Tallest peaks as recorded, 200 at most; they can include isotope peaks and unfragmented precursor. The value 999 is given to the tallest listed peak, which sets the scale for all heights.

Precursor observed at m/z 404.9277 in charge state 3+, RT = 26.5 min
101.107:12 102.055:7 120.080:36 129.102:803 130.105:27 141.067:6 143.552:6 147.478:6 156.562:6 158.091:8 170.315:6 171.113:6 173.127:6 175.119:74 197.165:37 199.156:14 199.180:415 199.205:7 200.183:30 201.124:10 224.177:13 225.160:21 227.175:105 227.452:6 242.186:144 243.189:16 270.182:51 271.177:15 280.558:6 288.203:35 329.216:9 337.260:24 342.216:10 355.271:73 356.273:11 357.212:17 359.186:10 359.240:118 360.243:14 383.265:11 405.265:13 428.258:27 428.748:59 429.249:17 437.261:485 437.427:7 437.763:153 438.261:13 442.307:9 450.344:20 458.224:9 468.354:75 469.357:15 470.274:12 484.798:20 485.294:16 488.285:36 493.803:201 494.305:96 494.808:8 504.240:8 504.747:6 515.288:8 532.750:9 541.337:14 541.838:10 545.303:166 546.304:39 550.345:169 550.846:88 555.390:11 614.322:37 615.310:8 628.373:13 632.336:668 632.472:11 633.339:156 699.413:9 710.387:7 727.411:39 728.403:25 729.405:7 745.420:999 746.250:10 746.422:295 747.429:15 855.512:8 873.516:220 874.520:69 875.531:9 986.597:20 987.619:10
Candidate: ILLKLSGEALR
Estimated confidence: secure, 99%
Formula: C55H101N15O15
Mass error: +0.9 ppm
Intensity explained: 80%
Bond coverage: 10 of 10
Protein match: Uridylate kinase (pyrH, B2UKM0)
Position in protein: 12-22
Ions assigned: y7 = 745.420; y6 = 632.336; y8++ = 437.261; a2 = 199.180; y7 13C = 746.422; y8 = 873.516; y9++ = 493.803; y10++ = 550.345; y5 = 545.303; y6 13C = 633.339; y8++ 13C = 437.763; internal-LK = 242.186; y3 = 359.240; b2 = 227.175; y9++ 13C = 494.305; y10++ 13C = 550.846; b4 = 468.354; y1 = 175.119; internal-LLK = 355.271; y8 13C = 874.520; y8-NH3++ = 428.748; y7-H2O = 727.411; y5 13C = 546.304; y6-H2O = 614.322; y4 = 488.285; y2 = 288.203; a2 13C = 200.183; y8-H2O++ = 428.258; y9-H2O++ = 484.798; b4-H2O = 450.344; y9 = 986.597; y8-NH3++ 13C = 429.249; internal-LK 13C = 243.189; y2-NH3 = 271.177; y7 13C2 = 747.429; b4 13C = 469.357; y3 13C = 360.243; y10-H2O++ = 541.337; y8++ 13C2 = 438.261; y4-H2O = 470.274; immonium K = 101.107; internal-LLK 13C = 356.273; internal-LS = 201.124; y10-H2O++ 13C = 541.838; y3-NH3 = 342.216; internal-KLS = 329.216; y8 13C2 = 875.531; y1-NH3 = 158.091; y6-NH3 = 615.310; y8-H2O = 855.512; y9++ 13C2 = 494.808; immonium E = 102.055; internal-LS-CO = 173.127

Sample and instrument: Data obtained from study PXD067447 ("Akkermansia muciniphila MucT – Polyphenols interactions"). The sample analysed here came from Akkermansia muciniphila ATCC BAA-835. Sample details: strain: MucT (ATCC BAA-835); material: cells; medium: basal medium; treatment: vehicle control; time: 21 h. Proteins were digested with trypsin. The fragmentation method was HCD, and the measurements were made on Orbitrap Exploris 480.